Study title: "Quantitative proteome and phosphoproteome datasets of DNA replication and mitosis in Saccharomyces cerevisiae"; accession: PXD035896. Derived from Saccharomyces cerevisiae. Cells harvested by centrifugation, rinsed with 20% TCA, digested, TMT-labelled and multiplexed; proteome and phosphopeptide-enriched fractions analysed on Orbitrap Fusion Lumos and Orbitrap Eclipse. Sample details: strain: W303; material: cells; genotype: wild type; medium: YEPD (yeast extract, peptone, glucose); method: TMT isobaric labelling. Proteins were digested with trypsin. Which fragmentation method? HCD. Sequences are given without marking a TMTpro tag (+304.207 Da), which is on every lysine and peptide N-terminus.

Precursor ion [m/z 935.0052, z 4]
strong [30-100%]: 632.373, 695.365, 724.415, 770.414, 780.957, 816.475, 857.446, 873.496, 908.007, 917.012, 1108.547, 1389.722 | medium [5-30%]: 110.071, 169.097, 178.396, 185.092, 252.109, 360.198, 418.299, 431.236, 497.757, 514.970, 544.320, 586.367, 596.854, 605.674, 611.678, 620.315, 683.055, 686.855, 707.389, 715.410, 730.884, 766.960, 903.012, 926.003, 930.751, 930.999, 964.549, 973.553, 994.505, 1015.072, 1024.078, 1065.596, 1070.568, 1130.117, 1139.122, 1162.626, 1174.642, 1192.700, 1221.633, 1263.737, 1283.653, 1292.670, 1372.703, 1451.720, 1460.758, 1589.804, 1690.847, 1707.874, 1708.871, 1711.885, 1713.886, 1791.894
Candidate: SSTRPFLVAPSIANSITTEAPAINHSPELANAR
Estimated probability: 0.99
Could also be: n/a
Modified residues: only the fixed ones | Calculated monoisotopic mass: 3735.9869 Da | Matched intensity: 82% | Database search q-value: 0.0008 | Protein: Large ribosomal subunit protein uL3m (MRPL9, P31334) | Organism: Saccharomyces cerevisiae | Measured neutral mass: 3735.992 Da | Cleavage: one end was not made by the enzyme | Order not shown by the fragments: S1-V8, P10-S11, P27-E28, N31-R33
Annotation: [(110.071, "imm. H"), (169.097, "int. AP"), (185.092, "int. PS"), (252.109, "int. NH"), (360.198, "y3"), (431.236, "y4"), (497.757, "y9^2"), (544.320, "y5"), (596.854, "b8^2"), (620.315, "int. PAINHS"), (632.373, "b9^2"), (686.855, "y13-NH3^2"), (695.365, "y13^2"), (715.410, "b11-H2O^2"), (724.415, "b11^2"), (730.884, "y14^2"), (770.414, "y7"), (780.957, "b12^2"), (816.475, "b13^2"), (857.446, "y8"), (873.496, "b14^2"), (908.007, "b15-H2O^2"), (917.012, "b15^2"), (930.751, "precursor-NH3^4"), (930.999, "precursor-NH3^4 13C"), (964.549, "b16-H2O^2"), (973.553, "b16^2"), (994.505, "y9"), (1015.072, "b17-H2O^2"), (1024.078, "b17^2"), (1065.596, "b18-H2O^2"), (1108.547, "y10"), (1130.117, "b19-H2O^2"), (1139.122, "b19^2"), (1174.642, "b20^2"), (1192.700, "b8"), (1221.633, "y11"), (1263.737, "b9"), (1292.670, "y12"), (1372.703, "y13-NH3"), (1389.722, "y13"), (1460.758, "y14"), (1589.804, "y15"), (1690.847, "y16"), (1791.894, "y17")]